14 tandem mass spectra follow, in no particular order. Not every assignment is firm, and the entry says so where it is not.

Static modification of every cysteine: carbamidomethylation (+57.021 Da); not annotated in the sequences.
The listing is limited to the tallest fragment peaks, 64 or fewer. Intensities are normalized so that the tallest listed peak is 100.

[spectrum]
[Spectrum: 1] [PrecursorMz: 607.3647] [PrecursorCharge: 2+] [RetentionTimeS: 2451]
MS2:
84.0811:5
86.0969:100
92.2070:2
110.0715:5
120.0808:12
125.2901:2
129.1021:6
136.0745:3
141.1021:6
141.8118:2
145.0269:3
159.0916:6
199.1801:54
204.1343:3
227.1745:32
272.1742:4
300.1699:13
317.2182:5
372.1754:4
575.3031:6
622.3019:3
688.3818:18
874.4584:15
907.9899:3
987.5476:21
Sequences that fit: no confident match
Observed mass: 1212.715 Da

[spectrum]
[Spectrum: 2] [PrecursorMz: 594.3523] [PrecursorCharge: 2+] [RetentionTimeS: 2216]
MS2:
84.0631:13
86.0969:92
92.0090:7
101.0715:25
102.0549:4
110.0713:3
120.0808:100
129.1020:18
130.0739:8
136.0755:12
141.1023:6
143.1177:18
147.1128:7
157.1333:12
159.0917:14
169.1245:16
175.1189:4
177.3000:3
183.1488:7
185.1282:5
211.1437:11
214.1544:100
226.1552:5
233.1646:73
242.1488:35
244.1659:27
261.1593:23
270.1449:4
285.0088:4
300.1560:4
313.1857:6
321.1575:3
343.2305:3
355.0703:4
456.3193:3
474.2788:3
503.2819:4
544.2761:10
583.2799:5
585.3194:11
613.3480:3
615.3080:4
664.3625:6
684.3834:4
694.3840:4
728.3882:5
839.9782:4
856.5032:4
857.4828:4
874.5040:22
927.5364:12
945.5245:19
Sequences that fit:
  FLADTLALVPK [0.60]
  anything else [0.40]
Observed mass: 1186.690 Da
Assignments:
mz,ion
147.1128,y1
244.1659,y2
343.2305,y3
456.3193,y4
856.5032,y8
927.5364,y9
261.1593,b2
129.1020,y1-18
226.1552,y2-18
233.1646,a2
157.1333,internal LA-28
185.1282,internal LA
300.1560,internal LAD
86.0969,L/I immonium
120.0808,F immonium

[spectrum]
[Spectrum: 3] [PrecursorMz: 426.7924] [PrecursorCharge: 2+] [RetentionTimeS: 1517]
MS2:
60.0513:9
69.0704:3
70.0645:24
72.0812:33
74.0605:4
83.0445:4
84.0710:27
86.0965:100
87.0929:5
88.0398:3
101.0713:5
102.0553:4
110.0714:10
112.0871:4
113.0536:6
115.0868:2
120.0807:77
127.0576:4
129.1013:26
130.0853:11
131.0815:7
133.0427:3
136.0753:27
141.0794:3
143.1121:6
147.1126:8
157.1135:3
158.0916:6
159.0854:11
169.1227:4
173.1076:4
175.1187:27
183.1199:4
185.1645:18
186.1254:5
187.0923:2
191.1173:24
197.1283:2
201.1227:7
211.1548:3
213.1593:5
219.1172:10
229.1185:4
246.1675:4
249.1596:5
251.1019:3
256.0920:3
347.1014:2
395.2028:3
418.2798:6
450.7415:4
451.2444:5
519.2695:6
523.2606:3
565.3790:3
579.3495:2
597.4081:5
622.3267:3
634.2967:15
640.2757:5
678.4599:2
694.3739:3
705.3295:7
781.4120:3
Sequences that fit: no reliable match
Observed mass: 851.570 Da

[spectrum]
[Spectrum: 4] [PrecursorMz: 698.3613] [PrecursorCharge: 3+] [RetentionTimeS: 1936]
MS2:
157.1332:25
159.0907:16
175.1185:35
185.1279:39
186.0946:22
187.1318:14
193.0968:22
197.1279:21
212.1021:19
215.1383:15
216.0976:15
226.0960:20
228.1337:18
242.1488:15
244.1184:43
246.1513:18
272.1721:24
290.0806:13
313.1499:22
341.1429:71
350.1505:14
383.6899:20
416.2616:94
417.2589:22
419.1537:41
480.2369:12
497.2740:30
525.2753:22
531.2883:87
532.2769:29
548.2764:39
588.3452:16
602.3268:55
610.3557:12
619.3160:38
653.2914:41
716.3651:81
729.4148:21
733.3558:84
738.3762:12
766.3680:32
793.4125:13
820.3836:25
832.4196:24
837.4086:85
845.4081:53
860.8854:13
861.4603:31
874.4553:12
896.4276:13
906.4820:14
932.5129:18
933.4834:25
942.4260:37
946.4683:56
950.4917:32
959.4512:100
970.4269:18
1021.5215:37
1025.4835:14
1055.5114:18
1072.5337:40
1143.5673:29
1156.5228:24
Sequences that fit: no confident match
Observed mass: 2092.062 Da

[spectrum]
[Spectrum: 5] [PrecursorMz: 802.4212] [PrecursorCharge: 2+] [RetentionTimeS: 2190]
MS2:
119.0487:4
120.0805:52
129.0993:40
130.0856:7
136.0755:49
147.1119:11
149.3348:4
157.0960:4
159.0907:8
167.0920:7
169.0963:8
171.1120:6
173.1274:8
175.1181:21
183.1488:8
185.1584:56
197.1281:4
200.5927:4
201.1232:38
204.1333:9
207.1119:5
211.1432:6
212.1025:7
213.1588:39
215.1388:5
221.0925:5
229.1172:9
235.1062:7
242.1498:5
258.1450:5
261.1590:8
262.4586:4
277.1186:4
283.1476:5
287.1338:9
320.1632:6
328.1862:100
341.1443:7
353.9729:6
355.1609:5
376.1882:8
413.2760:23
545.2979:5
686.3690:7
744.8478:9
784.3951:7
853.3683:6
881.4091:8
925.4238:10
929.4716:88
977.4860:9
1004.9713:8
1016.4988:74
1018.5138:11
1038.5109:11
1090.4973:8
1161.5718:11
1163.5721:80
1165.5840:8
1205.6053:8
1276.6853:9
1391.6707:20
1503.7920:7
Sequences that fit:
  LVDIFSPNETELAR [0.90]
Observed mass: 1602.828 Da
Assignments:
mz,ion
175.1181,y1
929.4716,y8
1016.4988,y9
1163.5721,y10
1391.6707,y12
213.1588,b2
328.1862,b3
201.1232,internal DI-28
207.1119,internal FS-28
212.1025,internal PN
229.1172,internal DI
235.1062,internal FS
261.1590,internal IF
341.1443,internal PNE
376.1882,internal DIF
120.0805,F immonium

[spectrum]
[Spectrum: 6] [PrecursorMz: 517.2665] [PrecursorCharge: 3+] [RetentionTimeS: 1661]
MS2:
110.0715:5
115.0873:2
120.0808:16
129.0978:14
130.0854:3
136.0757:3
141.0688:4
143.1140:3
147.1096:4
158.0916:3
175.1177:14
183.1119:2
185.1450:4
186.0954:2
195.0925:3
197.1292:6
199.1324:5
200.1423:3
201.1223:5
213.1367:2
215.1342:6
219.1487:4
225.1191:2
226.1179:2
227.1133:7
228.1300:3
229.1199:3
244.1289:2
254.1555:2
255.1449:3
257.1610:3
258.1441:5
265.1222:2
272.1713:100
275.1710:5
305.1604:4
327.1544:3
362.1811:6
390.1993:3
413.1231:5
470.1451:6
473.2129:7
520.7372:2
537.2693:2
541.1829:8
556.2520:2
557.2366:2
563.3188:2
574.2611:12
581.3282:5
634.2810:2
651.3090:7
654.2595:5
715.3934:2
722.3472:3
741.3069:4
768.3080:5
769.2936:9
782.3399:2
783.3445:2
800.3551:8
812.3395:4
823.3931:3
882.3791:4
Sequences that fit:
  ELDKLQTANFDQK [0.90]
Observed mass: 1548.778 Da
Assignments:
mz,ion
275.1710,y2
390.1993,y3
537.2693,y4
651.3090,y5
722.3472,y6
823.3931,y7
130.0854,y1-17
257.1610,y2-18
258.1441,y2-17
634.2810,y5-17
581.3282,b5-18
120.0808,F immonium

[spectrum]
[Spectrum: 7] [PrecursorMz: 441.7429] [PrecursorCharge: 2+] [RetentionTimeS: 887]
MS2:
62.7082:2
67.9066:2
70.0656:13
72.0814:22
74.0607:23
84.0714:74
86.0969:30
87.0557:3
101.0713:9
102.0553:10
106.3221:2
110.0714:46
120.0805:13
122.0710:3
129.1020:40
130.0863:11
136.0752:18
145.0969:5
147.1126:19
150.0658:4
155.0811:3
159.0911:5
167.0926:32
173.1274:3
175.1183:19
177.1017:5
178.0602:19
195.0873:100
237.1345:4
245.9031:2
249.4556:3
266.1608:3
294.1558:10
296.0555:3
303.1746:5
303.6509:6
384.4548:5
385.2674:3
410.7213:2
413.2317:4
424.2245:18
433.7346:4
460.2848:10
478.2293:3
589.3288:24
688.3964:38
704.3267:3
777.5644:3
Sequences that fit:
  GHVESVVR [0.85]
  anything else [0.15]
Observed mass: 881.471 Da
Assignments:
mz,ion
175.1183,y1
460.2848,y4
589.3288,y5
688.3964,y6
413.2317,y7^2
195.0873,b2
294.1558,b3
167.0926,a2
266.1608,a3
237.1345,internal HV
72.0814,V immonium
102.0553,E immonium
110.0714,H immonium

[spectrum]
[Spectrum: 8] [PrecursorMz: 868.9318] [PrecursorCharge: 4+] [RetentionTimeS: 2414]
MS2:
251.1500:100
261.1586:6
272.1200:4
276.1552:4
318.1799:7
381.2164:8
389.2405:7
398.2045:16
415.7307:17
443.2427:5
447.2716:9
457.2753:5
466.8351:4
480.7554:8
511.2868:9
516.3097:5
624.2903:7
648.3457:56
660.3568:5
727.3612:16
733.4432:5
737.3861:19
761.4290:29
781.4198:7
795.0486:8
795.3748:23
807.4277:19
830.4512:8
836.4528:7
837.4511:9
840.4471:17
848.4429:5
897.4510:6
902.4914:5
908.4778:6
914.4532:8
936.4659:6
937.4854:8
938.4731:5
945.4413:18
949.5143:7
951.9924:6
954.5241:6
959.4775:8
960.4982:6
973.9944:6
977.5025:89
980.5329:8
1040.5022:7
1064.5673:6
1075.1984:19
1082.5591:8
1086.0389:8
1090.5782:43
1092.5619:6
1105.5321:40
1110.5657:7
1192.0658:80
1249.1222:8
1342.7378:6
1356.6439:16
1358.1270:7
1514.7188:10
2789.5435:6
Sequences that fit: no confident match
Observed mass: 3471.698 Da

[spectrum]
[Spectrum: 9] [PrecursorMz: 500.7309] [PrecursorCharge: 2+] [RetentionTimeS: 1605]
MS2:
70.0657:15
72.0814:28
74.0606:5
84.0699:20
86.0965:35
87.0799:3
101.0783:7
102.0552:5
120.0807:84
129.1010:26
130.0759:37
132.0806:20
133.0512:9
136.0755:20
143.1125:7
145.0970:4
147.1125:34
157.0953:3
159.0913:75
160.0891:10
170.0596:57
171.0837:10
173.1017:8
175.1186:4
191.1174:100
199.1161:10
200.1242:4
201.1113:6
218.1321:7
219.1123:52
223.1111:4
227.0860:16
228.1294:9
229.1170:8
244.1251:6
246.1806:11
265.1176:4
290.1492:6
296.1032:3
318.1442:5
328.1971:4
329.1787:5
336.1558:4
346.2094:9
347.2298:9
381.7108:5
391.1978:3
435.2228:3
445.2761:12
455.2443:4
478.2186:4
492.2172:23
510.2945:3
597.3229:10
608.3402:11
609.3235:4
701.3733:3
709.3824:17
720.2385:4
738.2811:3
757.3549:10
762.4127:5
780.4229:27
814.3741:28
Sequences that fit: unassigned
Observed mass: 999.447 Da
Some peaks fit a peptide that may have been co-isolated: AFATYVQAK, charge 2, m/z 499.77; its peaks: y1 147.1125, b2 219.1123, b3 290.1492, y3 346.2094, b4 391.1978, y4 445.2761, y5 608.3402, y7 780.4229

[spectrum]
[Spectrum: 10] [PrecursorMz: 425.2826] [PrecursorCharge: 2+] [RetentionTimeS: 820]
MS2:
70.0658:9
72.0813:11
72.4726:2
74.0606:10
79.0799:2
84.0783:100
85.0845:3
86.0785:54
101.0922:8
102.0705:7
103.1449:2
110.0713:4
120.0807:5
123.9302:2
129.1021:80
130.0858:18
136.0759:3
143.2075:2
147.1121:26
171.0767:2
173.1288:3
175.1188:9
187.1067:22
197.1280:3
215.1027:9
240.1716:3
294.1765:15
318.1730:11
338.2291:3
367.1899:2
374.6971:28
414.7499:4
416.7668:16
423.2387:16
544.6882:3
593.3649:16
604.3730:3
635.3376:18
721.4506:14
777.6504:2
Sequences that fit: no reliable match
Observed mass: 848.551 Da

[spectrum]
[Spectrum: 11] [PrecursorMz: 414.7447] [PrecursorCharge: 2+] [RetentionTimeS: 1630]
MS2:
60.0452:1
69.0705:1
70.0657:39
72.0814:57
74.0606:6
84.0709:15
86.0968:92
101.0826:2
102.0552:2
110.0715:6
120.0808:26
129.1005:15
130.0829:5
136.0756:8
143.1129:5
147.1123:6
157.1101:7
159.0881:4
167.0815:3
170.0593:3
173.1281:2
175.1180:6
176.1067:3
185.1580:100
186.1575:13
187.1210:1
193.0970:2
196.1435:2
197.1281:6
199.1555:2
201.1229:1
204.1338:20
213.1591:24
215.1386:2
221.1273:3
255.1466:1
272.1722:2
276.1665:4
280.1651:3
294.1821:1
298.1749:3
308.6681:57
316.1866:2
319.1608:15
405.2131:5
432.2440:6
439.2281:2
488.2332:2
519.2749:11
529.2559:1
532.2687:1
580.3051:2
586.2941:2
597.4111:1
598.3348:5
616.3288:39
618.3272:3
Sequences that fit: no peptide assigned
Observed mass: 827.475 Da

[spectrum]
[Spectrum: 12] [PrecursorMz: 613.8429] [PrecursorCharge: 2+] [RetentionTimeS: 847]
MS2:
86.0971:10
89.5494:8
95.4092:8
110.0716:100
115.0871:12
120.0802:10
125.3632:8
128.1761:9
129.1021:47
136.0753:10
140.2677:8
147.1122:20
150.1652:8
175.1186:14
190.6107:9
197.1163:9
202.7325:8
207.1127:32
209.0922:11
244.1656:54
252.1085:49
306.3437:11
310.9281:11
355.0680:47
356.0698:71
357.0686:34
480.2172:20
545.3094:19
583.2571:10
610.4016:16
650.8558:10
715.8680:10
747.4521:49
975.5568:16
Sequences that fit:
  HNIDHPRPIK [0.90]
Observed mass: 1225.671 Da
Assignments:
mz,ion
147.1122,y1
610.4016,y5
747.4521,y6
545.3094,y9^2
252.1085,b2
480.2172,b4
129.1021,y1-18
86.0971,L/I immonium
110.0716,H immonium

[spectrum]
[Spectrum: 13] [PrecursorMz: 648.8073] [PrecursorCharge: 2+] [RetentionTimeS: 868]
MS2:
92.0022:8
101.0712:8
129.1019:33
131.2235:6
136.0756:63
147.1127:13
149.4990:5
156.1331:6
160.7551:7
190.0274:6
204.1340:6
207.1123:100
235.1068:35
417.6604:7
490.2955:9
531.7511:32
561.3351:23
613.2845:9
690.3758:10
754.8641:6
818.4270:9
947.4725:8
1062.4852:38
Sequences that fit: no reliable match
Observed mass: 1295.600 Da

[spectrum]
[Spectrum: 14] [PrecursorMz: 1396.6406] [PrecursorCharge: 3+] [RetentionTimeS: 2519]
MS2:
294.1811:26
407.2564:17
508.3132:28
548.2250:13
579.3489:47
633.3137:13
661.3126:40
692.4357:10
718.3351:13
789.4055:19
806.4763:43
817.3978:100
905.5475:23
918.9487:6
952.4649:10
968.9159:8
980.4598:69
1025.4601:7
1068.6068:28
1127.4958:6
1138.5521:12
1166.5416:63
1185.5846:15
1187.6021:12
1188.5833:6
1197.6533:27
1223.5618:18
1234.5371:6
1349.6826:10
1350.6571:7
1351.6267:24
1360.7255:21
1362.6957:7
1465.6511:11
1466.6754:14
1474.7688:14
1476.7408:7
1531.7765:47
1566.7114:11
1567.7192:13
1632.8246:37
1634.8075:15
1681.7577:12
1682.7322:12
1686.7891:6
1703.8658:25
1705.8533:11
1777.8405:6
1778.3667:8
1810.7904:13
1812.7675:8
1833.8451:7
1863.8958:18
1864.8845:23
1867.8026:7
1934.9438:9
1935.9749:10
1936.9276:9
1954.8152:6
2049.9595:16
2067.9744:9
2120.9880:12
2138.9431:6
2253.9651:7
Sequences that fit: none found
Observed mass: 4186.900 Da

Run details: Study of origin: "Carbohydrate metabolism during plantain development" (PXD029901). Sample from Musa AAB Group. Fruit pulp proteomes of two plantain banana cultivars were followed from bunch emergence to maturity to study starch and sugar synthesis and breakdown. Five plants per cultivar were sampled repeatedly, one fruit per plant, at successive weeks after bunch emergence (6 to 12 weeks analysed by proteomics), combined with metabolite quantification and flux modelling. Recorded for this sample: material: fruit pulp; extract: phenol extraction, ammonium acetate precipitation, tryptic digest. Proteolysis: trypsin. Tandem mass spectra were obtained on Q Exactive.